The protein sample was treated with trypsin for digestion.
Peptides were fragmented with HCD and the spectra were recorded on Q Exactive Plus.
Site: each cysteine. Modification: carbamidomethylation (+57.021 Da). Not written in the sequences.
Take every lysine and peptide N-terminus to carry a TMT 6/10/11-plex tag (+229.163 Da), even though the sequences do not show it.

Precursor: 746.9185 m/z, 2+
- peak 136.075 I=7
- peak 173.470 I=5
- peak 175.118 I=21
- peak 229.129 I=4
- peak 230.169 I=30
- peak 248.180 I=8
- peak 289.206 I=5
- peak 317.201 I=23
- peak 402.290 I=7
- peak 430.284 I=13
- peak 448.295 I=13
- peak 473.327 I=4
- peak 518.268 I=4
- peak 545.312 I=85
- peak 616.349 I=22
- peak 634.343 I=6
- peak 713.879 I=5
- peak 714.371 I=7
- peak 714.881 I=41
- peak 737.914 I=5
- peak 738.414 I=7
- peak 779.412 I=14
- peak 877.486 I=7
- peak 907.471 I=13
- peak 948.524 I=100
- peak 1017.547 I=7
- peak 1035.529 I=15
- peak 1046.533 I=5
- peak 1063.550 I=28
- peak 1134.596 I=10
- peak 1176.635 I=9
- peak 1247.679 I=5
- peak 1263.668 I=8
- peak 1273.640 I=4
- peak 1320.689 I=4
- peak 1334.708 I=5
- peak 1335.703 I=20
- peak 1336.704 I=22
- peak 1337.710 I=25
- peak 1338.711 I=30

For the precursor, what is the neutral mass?
That works out to 1491.822 Da: (m/z − 1.00728) × 2.

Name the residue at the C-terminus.
It is arginine (R).

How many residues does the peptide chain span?
Residue count: 11.

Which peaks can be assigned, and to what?
y1 +R at 175.118, y7 at 877.486, y8 +A at 948.524, y9 +N[+0.9840] at 1063.550, y10 +L at 1176.635, b1 +S at 317.201, b2 +L at 430.284, b3 +N[+0.9840] at 545.312, b4 +A at 616.349, b5 +Y at 779.412, b6 +Q at 907.471, b7 +Q at 1035.529, b8 +V at 1134.596, b9 +I at 1247.679, y2-NH3 at 229.129, y9-NH3 at 1046.533, a1 at 289.206, a2 at 402.290, p-H2O^2 at 737.914, imm. Y at 136.075, tag ion at 230.169, p-H2O^2 M+1 at 738.414

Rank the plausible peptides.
{"SLN[+0.9840]AYQQVIAR": 0.99}

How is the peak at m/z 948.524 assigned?
The peak at m/z 948.524 comes from y8, that is, the last 8 residues (AYQQVIAR), charge 1+.

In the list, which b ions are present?
b1, b2, b3, b4, b5, b6, b7, b8 and b9.

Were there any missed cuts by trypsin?
No missed cleavages.